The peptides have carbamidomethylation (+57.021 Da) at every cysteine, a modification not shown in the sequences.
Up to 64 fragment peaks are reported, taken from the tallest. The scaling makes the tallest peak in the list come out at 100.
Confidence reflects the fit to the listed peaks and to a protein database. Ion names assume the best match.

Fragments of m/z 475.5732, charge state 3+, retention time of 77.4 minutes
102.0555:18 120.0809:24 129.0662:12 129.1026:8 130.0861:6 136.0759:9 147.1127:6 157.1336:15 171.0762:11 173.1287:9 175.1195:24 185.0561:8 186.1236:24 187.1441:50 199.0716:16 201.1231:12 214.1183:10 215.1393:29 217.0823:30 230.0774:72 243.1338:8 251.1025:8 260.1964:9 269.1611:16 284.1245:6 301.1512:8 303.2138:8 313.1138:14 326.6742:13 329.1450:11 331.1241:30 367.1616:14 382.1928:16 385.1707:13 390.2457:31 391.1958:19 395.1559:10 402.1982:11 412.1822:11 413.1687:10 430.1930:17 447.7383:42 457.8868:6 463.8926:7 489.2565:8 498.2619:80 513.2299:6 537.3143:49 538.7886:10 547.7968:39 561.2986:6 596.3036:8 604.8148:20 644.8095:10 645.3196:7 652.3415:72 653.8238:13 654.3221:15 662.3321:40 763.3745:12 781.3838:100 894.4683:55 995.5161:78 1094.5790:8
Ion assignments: 175.12 [y1+ +R] | 303.21 [y2+ +K] | 390.25 [y3+ +S] | 537.31 [y4+ +F] | 269.16 [y4++] | 652.34 [y5+ +D] | 326.67 [y5++] | 781.38 [y6+ +E] | 391.20 [y6++] | 894.47 [y7+ +L] | 447.74 [y7++] | 995.52 [y8+ +T] | 498.26 [y8++] | 1094.58 [y9+ +V] | 547.80 [y9++] | 604.81 [y10++ +N] | 662.33 [y11++ +N[+0.9840]] | 217.08 [b2+ +TN[+0.9840]] | 331.12 [b3+ +N] | 430.19 [b4+ +V] | 763.37 [y6-H2O+] | 382.19 [y6-H2O++] | 489.26 [y8-H2O++] | 538.79 [y9-H2O++] | 596.30 [y10-NH3++] | 653.82 [y11-NH3++] | 199.07 [b2-H2O+] | 313.11 [b3-H2O+] | 412.18 [b4-H2O+] | 413.17 [b4-NH3+] | 513.23 [b5-H2O+] | 402.20 [a4+] | 173.13 [int(VT-CO)] | 186.12 [int(NV-CO)] | 187.14 [int(TL-CO)] | 201.12 [int(VT)] | 214.12 [int(NV)] | 215.14 [int(TL)] | 230.08 [int(N[+0.9840]N)] | 243.13 [int(LE)] | 329.15 [int(N[+0.9840]NV)] | 102.06 [imm. E] | 120.08 [imm. F] | 654.32 [y11-NH3++ iso1]
Likeliest peptide: TN[+0.9840]NVTLEDFSKR
How sure: very strong, 99%
PTMs: deamidation on N2 | Theoretical neutral mass: 1423.6943 Da | Share of listed intensity explained: 87% | Protein: 5'-3' exoribonuclease 1 (XRN1, P22147) | Measured neutral mass: 1423.698 Da

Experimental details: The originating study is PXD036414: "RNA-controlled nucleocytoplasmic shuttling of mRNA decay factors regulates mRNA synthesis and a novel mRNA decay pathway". The material is from Saccharomyces cerevisiae. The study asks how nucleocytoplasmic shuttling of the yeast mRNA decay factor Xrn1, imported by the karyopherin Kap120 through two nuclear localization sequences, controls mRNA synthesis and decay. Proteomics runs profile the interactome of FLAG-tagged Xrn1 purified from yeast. Experimental condition: treatment: anti-FLAG pull-down (bait Xrn1-FLAG); extract: SDS-PAGE in-gel tryptic digest. The protein sample was treated with trypsin for digestion. Spectra were acquired by HCD fragmentation; the instrument was Q Exactive.